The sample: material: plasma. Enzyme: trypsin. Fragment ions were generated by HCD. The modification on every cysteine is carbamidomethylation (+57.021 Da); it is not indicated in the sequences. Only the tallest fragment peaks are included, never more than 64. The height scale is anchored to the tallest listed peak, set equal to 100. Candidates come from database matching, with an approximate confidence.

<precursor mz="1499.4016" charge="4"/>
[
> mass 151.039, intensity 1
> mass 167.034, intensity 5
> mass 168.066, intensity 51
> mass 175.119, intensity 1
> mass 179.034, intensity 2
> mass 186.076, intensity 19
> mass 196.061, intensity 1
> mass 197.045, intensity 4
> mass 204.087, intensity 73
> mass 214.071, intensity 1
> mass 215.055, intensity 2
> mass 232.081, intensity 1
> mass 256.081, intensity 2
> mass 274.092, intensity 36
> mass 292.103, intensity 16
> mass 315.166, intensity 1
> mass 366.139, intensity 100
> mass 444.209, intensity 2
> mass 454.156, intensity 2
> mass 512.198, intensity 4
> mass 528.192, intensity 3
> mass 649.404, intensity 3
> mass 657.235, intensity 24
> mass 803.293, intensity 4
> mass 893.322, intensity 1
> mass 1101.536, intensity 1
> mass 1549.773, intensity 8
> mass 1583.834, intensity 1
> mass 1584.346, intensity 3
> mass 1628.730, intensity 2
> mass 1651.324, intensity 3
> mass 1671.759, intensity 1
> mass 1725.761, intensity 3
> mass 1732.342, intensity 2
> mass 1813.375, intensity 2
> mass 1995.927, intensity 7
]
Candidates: no peptide assigned
Measured neutral mass: 5993.577 Da